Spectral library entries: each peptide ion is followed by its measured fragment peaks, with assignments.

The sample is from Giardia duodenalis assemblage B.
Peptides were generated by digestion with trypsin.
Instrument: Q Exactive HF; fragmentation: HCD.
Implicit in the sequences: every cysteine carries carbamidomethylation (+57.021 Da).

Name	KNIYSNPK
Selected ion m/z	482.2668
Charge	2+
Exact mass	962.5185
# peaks
1. 70.066 ... 37 P immonium
2. 72.082 ... 22
3. 74.061 ... 5
4. 84.045 ... 14
5. 84.076 ... 3
6. 84.081 ... 100 K-NH3 immonium
7. 86.097 ... 34 L/I immonium
8. 87.056 ... 5 N immonium
9. 88.040 ... 4
10. 101.071 ... 9
11. 101.108 ... 7 a1
12. 102.056 ... 10
13. 110.072 ... 13
14. 112.088 ... 3
15. 115.086 ... 3
16. 129.102 ... 87 y1-H2O
17. 130.087 ... 15 y1-NH3
18. 133.043 ... 3
19. 136.076 ... 16 Y immonium
20. 147.113 ... 27 y1
21. 155.082 ... 5
22. 157.133 ... 4
23. 158.093 ... 3
24. 159.076 ... 5
25. 171.076 ... 4
26. 173.128 ... 5
27. 175.119 ... 15
28. 183.076 ... 4
29. 185.165 ... 4
30. 191.118 ... 3
31. 198.088 ... 7
32. 200.103 ... 3
33. 200.139 ... 5
34. 201.123 ... 4
35. 209.091 ... 3
36. 216.098 ... 5
37. 216.538 ... 7
38. 216.565 ... 6
39. 218.150 ... 4
40. 226.118 ... 10 b2-NH3
41. 226.155 ... 5 y2-H2O
42. 228.134 ... 5
43. 240.133 ... 3
44. 243.145 ... 4 b2
45. 244.166 ... 18 y2
46. 258.145 ... 4
47. 302.324 ... 5
48. 341.182 ... 3 y3-NH3
49. 356.229 ... 3 b3
50. 392.193 ... 3
51. 400.703 ... 5 b7-NH3 2+
52. 445.240 ... 6 y4
53. 472.727 ... 4
54. 473.242 ... 3
55. 473.751 ... 4 parent-NH3 2+
56. 518.269 ... 4
57. 608.304 ... 10 y5
58. 633.324 ... 4
59. 647.290 ... 7
60. 648.296 ... 11
61. 703.349 ... 10
62. 721.387 ... 12 y6
63. 816.406 ... 4
64. 835.429 ... 18 y7
ID confidence: 0.99

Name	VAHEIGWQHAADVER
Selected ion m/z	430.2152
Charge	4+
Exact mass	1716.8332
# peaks
1. 120.081 ... 38
2. 129.103 ... 46
3. 130.065 ... 25
4. 132.081 ... 13
5. 136.075 ... 23
6. 136.087 ... 14
7. 143.118 ... 18 a2
8. 157.134 ... 10
9. 159.092 ... 52 W immonium
10. 166.061 ... 18
11. 175.119 ... 89 y1
12. 181.108 ... 20 int(AH-CO)
13. 185.165 ... 27
14. 187.087 ... 13
15. 187.144 ... 27
16. 192.076 ... 22
17. 201.123 ... 12
18. 209.082 ... 12
19. 209.103 ... 100 int(AH)
20. 213.160 ... 14
21. 215.140 ... 17
22. 216.114 ... 11 int(GW-CO)
23. 217.238 ... 36
24. 217.264 ... 24
25. 234.124 ... 35
26. 243.131 ... 10
27. 244.109 ... 17 int(GW)
28. 249.097 ... 24 int(HE-H2O)
29. 250.153 ... 13
30. 261.655 ... 38
31. 262.119 ... 25
32. 262.153 ... 15
33. 267.108 ... 13 int(HE)
34. 302.339 ... 23
35. 304.162 ... 29 y2
36. 308.169 ... 39 b3
37. 320.135 ... 14 int(AHE-H2O)
38. 338.144 ... 46 int(AHE)
39. 360.029 ... 18
40. 361.187 ... 18
41. 399.202 ... 46 y7 2+
42. 403.231 ... 63 y3
43. 423.232 ... 23
44. 437.214 ... 27 b4
45. 454.224 ... 32 y8-H2O 2+
46. 454.718 ... 26 y8-NH3 2+
47. 499.300 ... 91
48. 501.241 ... 27
49. 516.585 ... 12 y13 3+
50. 518.258 ... 30 y4
51. 540.263 ... 17 y14 3+
52. 550.304 ... 11 b5
53. 584.778 ... 32 y10 2+
54. 589.294 ... 75 y5
55. 598.368 ... 25
56. 641.318 ... 27 y11 2+
57. 644.370 ... 35
58. 648.312 ... 45
59. 660.328 ... 90 y6
60. 696.835 ... 14 y12-H2O 2+
61. 705.847 ... 15 y12 2+
62. 797.391 ... 73 y7
63. 822.384 ... 16
64. 845.435 ... 14
ID confidence: 0.99